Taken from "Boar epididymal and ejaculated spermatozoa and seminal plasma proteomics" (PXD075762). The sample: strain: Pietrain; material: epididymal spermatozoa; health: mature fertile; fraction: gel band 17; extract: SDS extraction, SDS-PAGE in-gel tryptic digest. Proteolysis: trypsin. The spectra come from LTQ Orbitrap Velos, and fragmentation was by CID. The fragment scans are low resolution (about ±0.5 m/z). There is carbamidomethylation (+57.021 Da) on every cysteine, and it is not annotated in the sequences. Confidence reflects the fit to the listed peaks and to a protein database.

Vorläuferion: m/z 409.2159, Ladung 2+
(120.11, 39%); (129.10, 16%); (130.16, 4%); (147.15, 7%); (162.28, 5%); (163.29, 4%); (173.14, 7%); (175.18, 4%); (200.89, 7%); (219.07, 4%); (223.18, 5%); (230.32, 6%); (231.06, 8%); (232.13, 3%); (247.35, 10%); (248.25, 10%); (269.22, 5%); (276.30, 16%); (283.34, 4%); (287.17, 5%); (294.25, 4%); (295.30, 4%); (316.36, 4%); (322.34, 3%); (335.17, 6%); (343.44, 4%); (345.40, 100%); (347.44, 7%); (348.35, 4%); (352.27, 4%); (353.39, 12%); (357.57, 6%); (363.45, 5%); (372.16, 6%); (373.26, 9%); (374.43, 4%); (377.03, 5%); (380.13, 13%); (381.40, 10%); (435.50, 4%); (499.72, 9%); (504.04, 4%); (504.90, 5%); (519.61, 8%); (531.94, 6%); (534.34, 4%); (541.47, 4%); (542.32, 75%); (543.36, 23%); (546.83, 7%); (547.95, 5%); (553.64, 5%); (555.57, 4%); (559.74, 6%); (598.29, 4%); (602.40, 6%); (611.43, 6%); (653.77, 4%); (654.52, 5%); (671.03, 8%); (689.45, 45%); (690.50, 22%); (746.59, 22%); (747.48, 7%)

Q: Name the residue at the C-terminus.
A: That is lysine (K).

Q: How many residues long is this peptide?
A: The peptide is 7 residues long.

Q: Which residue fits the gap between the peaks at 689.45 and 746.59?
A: The residue mass of glycine (G) is 57.02, which matches the gap of 57.14.

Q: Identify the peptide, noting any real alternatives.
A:
- AGFFFTK (0.90)

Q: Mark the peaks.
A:
120.11,imm F
129.10,b2
147.15,y1
276.30,b3
345.40,y5 2+
542.32,y4
543.36,y4 iso1
689.45,y5
690.50,y5 iso1
746.59,y6
747.48,y6 iso1

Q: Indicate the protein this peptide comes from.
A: Regulator of G-protein signaling 22 (A0A8D0V3Z3), residues 1167 to 1173; number of other genes with the same peptide: 9.

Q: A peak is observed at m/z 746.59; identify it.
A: m/z 746.59: y6, the last 6 residues (GFFFTK), charge 1+.